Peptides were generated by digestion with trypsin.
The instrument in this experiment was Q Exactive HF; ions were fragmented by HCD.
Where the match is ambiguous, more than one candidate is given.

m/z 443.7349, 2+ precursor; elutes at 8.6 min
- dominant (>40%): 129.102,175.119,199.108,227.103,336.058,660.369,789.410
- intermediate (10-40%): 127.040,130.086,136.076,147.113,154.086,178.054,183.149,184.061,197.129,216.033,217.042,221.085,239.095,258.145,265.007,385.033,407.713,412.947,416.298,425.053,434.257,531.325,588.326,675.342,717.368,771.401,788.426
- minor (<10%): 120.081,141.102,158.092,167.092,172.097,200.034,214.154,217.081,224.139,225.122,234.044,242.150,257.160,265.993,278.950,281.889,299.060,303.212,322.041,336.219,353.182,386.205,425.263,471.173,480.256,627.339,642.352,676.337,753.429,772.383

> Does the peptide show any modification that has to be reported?
No, nothing to report.

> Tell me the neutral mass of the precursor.
885.455 Da, found by subtracting 1.00728 from the m/z and multiplying the difference by 2.

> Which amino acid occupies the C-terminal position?
R, that is, arginine.

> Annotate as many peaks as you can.
789.410 (y6), 175.119 (y1), 660.369 (y5), 199.108 (a2), 227.103 (b2), 416.298 (y3), 531.325 (y4), 771.401 (y6-H2O), 386.205 (y6-H2O^2), 471.173 (b4), 158.092 (y1-NH3), 642.352 (y5-H2O), 303.212 (y2), 772.383 (y6-NH3), 257.160 (y4-H2O^2)

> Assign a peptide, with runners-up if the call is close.
PEEDLKR, strong, 85%; PEEDIKR, very weak, 15%
Mass alone cannot separate the I and L versions.

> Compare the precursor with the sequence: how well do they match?
Expected m/z 443.7351; deviation -0.4 ppm.

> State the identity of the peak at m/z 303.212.
Peak at m/z 303.212, assigned y2: the last 2 residues (KR), charge 1+.

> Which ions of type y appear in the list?
y1, y2, y3, y4, y5 and y6.